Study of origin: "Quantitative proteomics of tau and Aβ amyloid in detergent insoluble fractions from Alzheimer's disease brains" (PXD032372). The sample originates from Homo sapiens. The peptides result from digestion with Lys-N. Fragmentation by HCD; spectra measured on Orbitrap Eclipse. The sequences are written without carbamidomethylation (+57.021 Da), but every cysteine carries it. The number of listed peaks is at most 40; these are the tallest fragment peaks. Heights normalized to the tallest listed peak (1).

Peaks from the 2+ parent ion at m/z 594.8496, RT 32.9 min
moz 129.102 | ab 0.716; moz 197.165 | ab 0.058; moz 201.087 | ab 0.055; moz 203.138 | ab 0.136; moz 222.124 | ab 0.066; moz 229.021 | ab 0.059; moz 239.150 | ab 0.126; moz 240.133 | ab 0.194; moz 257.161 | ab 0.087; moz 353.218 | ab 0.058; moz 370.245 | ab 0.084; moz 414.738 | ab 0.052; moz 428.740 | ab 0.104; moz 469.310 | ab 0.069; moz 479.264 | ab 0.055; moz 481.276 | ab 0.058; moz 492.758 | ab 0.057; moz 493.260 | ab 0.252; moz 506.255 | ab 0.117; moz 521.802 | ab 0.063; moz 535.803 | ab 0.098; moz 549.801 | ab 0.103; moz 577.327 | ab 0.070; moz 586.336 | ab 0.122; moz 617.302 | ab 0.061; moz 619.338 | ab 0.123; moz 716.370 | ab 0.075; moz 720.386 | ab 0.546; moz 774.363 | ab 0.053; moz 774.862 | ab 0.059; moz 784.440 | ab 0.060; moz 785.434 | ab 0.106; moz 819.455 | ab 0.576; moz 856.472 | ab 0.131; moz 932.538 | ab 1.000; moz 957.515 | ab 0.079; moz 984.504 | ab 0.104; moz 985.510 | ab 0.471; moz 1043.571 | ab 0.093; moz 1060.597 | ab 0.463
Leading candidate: KQLVTITTRE (confidence 99%)
Mods: none
Precursor mass error: -2.3 ppm
Bonds covered: 6 of 9
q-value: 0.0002
Organism: Homo sapiens
Neutral mass: 1187.685 Da
Order not shown by the fragments: T7-E10
Identified fragments:
ion	m/z
y4	506.255
y5 +I	619.338
y6 +T	720.386
y7 +V	819.455
y8 +L	932.538
y9 +Q	1060.597
b2 +KQ	257.161
b3 +L	370.245
b4 +V	469.310
y9-17	1043.571
y9-18(2+)	521.802
b2-18	239.150
b2-17	240.133
b3-17	353.218
p-17(2+)	586.336